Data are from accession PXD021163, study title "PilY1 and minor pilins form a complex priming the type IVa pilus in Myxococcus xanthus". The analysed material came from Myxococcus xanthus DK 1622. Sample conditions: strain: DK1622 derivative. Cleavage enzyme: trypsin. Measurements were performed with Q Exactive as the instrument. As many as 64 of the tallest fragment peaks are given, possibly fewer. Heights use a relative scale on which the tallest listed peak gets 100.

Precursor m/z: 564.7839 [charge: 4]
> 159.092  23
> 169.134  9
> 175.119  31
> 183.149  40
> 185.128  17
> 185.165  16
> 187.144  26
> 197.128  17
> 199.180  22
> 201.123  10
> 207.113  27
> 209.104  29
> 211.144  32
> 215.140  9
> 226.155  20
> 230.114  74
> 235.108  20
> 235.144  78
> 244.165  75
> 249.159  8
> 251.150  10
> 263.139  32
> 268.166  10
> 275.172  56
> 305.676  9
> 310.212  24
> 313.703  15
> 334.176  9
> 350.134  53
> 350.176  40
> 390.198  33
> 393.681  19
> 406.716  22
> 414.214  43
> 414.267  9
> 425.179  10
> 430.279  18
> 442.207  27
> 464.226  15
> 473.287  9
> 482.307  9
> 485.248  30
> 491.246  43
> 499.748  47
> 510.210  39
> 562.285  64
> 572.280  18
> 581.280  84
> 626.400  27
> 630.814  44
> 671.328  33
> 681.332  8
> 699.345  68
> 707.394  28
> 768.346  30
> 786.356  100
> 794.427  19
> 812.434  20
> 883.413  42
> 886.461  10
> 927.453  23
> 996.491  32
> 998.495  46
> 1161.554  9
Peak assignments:
y3 +GAK 275.172
y4 +N(deam) 390.198
y5 +T 491.246
y6 +A 562.285
y7 +H 699.345
y7²⁺ 350.176
y8 +L 812.434
y8²⁺ 406.716
y9 +D 927.453
y9²⁺ 464.226
y10 +A 998.495
y10²⁺ 499.748
y11 +Y 1161.554
y11²⁺ 581.280
y12²⁺ +V 630.814
b3 +YLH 414.214
b4 +A 485.248
b5 +W 671.328
b6 +D 786.356
b6²⁺ 393.681
b7 +P 883.413
b7²⁺ 442.207
b8 +L 996.491
y2-NH3 201.123
y7-H2O 681.332
y11-H2O²⁺ 572.280
b6-H2O 768.346
a2 249.159
internal-PL-CO 183.149
internal-YA-CO 207.113
internal-HA 209.104
internal-PL 211.144
internal-YA 235.108
internal-VY-CO 235.144
internal-LH 251.150
internal-VY 263.139
internal-PLV 310.212
internal-VYA 334.176
internal-YAD 350.134
internal-HATN(deam) 425.179
internal-HAWD 510.210
imm(W) 159.092
Candidate sequences:
1) YLHAWDPLVYADLHATN(deam)GAK (high)
Modifications: deamidation on N17
Elemental formula: C105H150N26O30
Calculated mass: 2255.1011 Da
Share of listed intensity explained: 75%
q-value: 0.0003
Taxon: Myxococcus xanthus